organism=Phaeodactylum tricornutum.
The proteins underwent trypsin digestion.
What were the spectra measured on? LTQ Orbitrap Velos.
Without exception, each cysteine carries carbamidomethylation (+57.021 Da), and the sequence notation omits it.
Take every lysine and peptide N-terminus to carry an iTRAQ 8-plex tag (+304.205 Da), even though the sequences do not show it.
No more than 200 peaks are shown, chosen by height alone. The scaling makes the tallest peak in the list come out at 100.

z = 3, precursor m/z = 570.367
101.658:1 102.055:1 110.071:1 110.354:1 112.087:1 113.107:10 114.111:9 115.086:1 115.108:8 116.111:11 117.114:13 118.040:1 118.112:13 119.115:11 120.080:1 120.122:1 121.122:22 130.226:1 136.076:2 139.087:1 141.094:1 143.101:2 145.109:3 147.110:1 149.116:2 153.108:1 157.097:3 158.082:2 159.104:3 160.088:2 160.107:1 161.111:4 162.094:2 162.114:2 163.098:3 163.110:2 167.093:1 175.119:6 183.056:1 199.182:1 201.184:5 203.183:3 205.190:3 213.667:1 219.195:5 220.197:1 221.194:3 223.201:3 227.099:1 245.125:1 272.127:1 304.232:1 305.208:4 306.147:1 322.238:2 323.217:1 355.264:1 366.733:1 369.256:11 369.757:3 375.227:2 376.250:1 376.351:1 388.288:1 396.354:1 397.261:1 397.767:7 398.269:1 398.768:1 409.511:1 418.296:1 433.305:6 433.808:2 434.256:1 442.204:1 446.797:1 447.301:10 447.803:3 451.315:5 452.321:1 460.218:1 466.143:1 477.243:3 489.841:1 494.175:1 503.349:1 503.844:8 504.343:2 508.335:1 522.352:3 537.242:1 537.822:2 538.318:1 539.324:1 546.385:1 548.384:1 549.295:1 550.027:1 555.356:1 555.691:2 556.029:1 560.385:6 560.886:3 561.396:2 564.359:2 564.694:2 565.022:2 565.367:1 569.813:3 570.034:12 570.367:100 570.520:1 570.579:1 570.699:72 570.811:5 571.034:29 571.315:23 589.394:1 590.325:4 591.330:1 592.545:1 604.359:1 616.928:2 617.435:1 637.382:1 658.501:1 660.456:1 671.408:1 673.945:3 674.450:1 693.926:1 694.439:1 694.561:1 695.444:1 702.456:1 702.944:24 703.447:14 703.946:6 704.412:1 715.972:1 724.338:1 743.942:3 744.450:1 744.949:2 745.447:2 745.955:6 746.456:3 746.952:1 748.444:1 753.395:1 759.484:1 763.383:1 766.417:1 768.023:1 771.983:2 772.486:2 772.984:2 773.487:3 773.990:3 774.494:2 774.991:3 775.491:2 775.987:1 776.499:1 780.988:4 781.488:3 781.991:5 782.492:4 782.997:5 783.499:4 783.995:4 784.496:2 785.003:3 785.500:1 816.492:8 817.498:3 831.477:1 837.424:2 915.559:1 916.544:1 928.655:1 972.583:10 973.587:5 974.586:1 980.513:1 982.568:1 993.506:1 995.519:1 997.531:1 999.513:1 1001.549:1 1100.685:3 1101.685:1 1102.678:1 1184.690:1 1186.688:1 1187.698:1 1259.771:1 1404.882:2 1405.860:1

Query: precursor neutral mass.
A neutral mass of 1708.079 Da follows from (m/z − 1.00728) × 3.

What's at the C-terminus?
Arginine, written R.

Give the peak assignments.
175.119: y1 +R
477.243: y4 +NTS
590.325: y5 +I
816.492: y7 +LL
915.559: y8 +V
972.583: y9 +G
369.256: b1 2+ +K
397.767: b2 2+ +G
447.301: b3 2+ +V
503.844: b4 2+ +L
560.385: b5 2+ +L
616.928: b6 2+ +I
673.945: b7 2+ +N
245.125: y2-NH3
460.218: y4-NH3
715.972: b8-NH3 2+
759.484: b9-NH3 2+
564.359: p-H2O 3+
570.367: p 3+
112.087: immonium R-NH3
113.107: reporter ion
114.111: reporter ion
115.108: reporter ion
116.111: reporter ion
117.114: reporter ion
118.112: reporter ion
119.115: reporter ion
120.122: reporter ion
121.122: reporter ion
369.757: b1 2+ 13C
398.269: b2 2+ 13C
398.768: b2 2+ 13C2
447.803: b3 2+ 13C
504.343: b4 2+ 13C
560.886: b5 2+ 13C
564.694: p-H2O 3+ 13C
570.699: p 3+ 13C
571.034: p 3+ 13C2
591.330: y5 13C
617.435: b6 2+ 13C
674.450: b7 2+ 13C
817.498: y7 13C
973.587: y9 13C
974.586: y9 13C2

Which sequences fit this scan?
#1 KGVLLINTSR	confident

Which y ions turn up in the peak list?
y1, y4, y5, y7, y8 and y9.

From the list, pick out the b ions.
b1, b2, b3, b4, b5, b6 and b7.

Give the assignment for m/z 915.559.
mz=915.559; ion=y8; description=the last 8 residues (VLLINTSR), charge 1+

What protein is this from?
2-hydroxyacid dehydrogenase (PHATRDRAFT_bd1469, B7S4E4), residues 200 to 209.